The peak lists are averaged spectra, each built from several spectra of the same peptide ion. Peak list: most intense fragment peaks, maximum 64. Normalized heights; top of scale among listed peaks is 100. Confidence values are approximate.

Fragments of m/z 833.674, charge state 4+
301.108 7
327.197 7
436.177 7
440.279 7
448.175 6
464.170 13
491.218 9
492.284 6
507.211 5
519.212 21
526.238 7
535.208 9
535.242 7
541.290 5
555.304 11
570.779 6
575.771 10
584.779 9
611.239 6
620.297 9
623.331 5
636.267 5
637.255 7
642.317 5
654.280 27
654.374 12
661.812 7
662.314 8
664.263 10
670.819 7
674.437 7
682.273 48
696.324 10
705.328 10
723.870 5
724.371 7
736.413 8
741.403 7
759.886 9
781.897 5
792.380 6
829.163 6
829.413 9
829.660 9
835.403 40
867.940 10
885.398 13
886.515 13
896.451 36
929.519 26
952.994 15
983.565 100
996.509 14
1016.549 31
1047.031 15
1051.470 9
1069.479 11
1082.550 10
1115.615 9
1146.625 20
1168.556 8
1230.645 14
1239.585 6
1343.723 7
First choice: YLLDHGADPSVATSLGATALHHAAGIGNTELMK (high, 90%)
Monoisotopic mass: 3330.6667 Da | Intensity explained: 32% | Backbone bonds with an ion: 11 of 32
Marked peaks: 526.238 -> b10-H2O++, 535.242 -> b10++, 575.771 -> b11-H2O++, 584.779 -> b11++, 620.297 -> b12++, 642.317 -> b5, 661.812 -> b13-H2O++, 662.314 -> b13-H2O++ 13C, 670.819 -> b13++, 705.328 -> b14-H2O++, 781.897 -> y15++, 792.380 -> y7, 829.163 -> precursor-H2O++++, 829.413 -> precursor-NH3++++, 829.660 -> precursor-NH3++++ 13C, 867.940 -> y17++, 885.398 -> b8, 896.451 -> y18++, 952.994 -> y19++, 996.509 -> y20++, 1047.031 -> y21++, 1051.470 -> b10-H2O, 1069.479 -> b10, 1082.550 -> y22++, 1168.556 -> b11, 1239.585 -> b12

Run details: The origin of the sample is Zea mays. Tandem mass spectra were obtained by CID.